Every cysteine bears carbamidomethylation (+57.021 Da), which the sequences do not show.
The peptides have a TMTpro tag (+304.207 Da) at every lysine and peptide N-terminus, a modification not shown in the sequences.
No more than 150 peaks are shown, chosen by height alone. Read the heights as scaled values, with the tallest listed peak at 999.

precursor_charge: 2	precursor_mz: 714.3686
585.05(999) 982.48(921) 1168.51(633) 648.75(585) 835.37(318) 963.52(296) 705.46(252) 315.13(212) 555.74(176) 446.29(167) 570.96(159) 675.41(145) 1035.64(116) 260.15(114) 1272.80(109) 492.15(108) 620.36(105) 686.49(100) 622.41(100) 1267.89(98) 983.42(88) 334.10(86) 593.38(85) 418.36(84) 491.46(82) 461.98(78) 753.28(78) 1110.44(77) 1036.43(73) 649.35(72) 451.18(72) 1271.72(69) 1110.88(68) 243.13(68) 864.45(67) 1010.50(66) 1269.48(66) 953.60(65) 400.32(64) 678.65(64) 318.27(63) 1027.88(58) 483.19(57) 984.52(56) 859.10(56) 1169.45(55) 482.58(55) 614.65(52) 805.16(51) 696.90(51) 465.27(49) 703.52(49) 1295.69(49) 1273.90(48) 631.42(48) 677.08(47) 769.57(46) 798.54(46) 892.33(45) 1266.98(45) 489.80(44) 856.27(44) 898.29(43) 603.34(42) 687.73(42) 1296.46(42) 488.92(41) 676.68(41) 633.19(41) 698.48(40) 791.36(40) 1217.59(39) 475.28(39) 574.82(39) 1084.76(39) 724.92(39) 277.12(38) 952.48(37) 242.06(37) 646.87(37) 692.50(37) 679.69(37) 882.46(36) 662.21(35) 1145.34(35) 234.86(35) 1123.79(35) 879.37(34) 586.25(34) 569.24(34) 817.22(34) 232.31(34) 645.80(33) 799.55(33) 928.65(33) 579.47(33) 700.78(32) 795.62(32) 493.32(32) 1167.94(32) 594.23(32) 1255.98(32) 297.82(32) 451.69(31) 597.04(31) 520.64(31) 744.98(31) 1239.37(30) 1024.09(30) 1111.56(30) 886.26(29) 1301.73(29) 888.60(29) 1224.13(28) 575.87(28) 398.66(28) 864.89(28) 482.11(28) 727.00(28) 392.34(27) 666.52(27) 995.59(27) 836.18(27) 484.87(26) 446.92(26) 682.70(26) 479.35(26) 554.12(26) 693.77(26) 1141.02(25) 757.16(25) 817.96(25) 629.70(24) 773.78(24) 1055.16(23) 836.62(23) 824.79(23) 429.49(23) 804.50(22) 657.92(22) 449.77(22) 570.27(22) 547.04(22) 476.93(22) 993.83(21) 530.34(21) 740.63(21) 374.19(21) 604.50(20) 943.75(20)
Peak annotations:
- y2, 260.15
- b1, 418.36
- y3, 446.29
- y4, 593.38
- y4+i, 594.23
- b4, 675.41
- p-18^2, 705.46
- b5, 835.37
- b5+i, 836.18
- b6, 982.48
- b6+i, 983.42
- y8, 1010.50
- b7, 1168.51
- b7+i, 1169.45
Peptide matches:
1) LDAACFWQI | almost certain
PTMs: only the fixed ones; Share of listed intensity explained: 27%; Cleavages seen: 5 of 8; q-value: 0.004; Taxon: Mus musculus; Observed mass: 1426.723 Da; Specificity: one end was not made by the enzyme; Order not shown by the fragments: D2-A4, Q8-I9

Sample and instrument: The sample is from Mus musculus. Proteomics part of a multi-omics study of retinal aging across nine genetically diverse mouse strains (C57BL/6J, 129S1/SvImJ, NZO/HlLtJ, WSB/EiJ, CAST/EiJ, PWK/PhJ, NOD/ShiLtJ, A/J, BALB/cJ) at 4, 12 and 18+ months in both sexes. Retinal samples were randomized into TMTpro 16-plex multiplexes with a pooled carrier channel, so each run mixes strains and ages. Recorded for this sample: material: retina; mixed conditions: nine mouse strains at 4, 12 and 18 months, both sexes, plus pooled carrier channel. Digestion enzyme: trypsin. Spectra were acquired by CID fragmentation; the instrument was Orbitrap Eclipse. Fragments were measured at unit resolution, so match them within 0.5 m/z.